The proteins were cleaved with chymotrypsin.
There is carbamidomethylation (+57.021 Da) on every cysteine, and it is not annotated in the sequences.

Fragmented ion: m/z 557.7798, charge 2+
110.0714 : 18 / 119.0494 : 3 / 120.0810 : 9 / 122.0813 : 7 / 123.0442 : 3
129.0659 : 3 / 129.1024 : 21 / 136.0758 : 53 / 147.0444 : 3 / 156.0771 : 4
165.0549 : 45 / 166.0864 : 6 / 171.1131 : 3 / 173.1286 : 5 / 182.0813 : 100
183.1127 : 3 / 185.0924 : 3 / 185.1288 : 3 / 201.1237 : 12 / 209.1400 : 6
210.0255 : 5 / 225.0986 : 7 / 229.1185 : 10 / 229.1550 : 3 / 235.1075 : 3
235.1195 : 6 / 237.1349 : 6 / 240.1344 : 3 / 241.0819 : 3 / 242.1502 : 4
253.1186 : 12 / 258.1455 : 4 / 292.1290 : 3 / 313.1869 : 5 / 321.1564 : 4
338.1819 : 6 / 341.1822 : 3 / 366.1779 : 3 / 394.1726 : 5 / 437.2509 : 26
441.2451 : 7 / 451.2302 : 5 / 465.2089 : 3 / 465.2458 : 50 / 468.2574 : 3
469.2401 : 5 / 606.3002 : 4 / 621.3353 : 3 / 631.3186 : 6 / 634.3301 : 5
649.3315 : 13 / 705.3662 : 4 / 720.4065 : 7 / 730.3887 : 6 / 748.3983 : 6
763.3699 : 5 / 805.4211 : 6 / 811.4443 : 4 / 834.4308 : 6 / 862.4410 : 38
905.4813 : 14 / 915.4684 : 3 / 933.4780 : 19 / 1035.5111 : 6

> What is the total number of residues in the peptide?
11 residues long.

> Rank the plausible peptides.
1) VEVHPSVGGAY | near certain

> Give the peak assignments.
182.0813 [y1], 253.1186 [y2], 229.1185 [b2], 465.2458 [b4], 649.3315 [b6], 748.3983 [b7], 805.4211 [b8], 862.4410 [b9], 933.4780 [b10], 235.1075 [y2-H2O], 292.1290 [y3-H2O], 631.3186 [b6-H2O], 730.3887 [b7-H2O], 915.4684 [b10-H2O], 201.1237 [a2], 437.2509 [a4], 621.3353 [a6], 720.4065 [a7], 905.4813 [a10], 129.0659 [int GA], 185.0924 [int PS], 209.1400 [int VH-CO], 235.1195 [int HP], 237.1349 [int VH], 341.1822 [int PSVG], 366.1779 [int EVH], 469.2401 [int PSVGGA], 110.0714 [immonium H], 136.0758 [immonium Y]